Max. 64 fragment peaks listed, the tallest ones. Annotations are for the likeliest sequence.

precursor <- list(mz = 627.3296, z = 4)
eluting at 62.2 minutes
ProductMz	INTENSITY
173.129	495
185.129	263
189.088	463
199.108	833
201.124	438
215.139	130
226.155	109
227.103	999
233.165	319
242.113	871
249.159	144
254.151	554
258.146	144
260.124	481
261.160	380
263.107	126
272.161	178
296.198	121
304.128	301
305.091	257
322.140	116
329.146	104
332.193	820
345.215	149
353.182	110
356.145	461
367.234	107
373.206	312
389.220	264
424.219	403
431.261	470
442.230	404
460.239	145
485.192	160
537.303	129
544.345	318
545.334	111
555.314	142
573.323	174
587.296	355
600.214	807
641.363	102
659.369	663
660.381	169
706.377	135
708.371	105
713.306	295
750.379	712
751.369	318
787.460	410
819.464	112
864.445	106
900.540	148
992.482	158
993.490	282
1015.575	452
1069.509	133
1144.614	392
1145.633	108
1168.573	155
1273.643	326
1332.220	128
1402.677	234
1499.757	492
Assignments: 332.193 y3+, 431.261 y4+, 544.345 y5+, 659.369 y6+, 787.460 y7+, 900.540 y8+, 1015.575 y9+, 1144.614 y10+, 1273.643 y11+, 1499.757 y13+, 750.379 y13++, 189.088 b2+, 260.124 b3+, 373.206 b4+, 460.239 b5+, 573.323 b6+, 258.146 y2-NH3+, 641.363 y6-H2O+, 242.113 b3-H2O+, 442.230 b5-H2O+, 555.314 b6-H2O+, 345.215 a4+, 173.129 int(IS-CO), 185.129 int(AI), 199.108 int(PE-CO), 201.124 int(IS), 215.139 int(TL), 227.103 int(PE), 254.151 int(AIS-H2O), 272.161 int(AIS), 304.128 int(YGT-H2O), 322.140 int(YGT), 356.145 int(PEE), 600.214 int(PEEED)
Best match: STAISLYGTLPEEEDIKDIVGQK
Reliability: 99%
Mods: none; Calculated mass: 2505.2850 Da; Matched intensity: 72%; Backbone bonds with an ion: 15 of 22; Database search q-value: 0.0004; Taxon: Sordaria macrospora; Measured neutral mass: 2505.289 Da; Residues the ladder does not order: S1-T2, Y7-L10, P11-E12, G21-K23

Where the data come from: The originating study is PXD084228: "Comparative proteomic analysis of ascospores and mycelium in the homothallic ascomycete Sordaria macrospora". In terms of species, the sample is from Sordaria macrospora. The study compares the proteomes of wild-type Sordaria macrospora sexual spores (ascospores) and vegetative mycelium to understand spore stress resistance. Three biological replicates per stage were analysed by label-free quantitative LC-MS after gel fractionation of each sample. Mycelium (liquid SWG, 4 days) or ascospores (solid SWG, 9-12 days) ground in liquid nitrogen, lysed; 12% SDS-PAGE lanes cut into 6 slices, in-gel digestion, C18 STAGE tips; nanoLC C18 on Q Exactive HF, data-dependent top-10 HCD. For digestion, trypsin was used. These are HCD spectra acquired on Q Exactive HF.